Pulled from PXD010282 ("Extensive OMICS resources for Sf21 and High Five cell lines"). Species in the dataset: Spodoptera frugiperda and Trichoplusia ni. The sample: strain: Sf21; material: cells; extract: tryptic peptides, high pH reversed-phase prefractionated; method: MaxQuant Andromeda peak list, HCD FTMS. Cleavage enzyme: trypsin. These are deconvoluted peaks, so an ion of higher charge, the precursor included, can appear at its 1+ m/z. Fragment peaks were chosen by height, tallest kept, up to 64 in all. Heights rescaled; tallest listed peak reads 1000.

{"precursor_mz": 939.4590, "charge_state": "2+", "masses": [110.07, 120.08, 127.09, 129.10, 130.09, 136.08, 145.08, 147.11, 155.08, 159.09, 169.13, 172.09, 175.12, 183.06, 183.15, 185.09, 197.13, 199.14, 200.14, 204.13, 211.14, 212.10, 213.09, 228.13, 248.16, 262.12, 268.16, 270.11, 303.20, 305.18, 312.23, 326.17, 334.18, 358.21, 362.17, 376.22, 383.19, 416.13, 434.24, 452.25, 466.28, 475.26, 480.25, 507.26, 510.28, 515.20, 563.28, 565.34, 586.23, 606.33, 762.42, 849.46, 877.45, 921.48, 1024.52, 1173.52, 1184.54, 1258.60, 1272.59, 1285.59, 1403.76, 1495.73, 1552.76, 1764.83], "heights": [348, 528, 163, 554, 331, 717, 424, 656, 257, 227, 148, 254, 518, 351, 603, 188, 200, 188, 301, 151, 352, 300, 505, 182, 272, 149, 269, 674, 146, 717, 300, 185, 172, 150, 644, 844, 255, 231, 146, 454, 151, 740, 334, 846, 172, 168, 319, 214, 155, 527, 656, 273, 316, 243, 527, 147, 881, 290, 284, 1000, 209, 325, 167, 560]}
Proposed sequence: IPDGPLTC[Carbamidomethyl]FDGVVMAGTK (secure, 99%)
Modified residues: carbamidomethylation on C8
Elemental formula: C82H132N20O26S2
Theoretical neutral mass: 1876.9063 Da
Bonds covered: 17 of 17
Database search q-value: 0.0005
Order not shown by the fragments: none
Assigned peaks: 120.08 Imm-F | 127.09 internal GP-CO | 129.10 y1-H2O | 130.09 y1-NH3 | 147.11 y1 | 155.08 internal GP | 183.15 a2 | 185.09 internal PD-CO | 199.14 internal VV | 211.14 b2 | 213.09 internal PD | 248.16 y2 | 268.16 internal GPL | 270.11 internal PDG | 305.18 y3 | 326.17 b3 | 358.21 y4-H2O | 376.22 y4 | 383.19 b4 | 452.25 a5 | 480.25 b5 | 507.26 y5 | 606.33 y6 | 762.42 y8 | 877.45 y9 | 1024.52 y10 | 1173.52 b11 | 1184.54 y11 | 1272.59 b12 | 1285.59 y12 | 1495.73 y14 | 1552.76 y15 | 1764.83 y17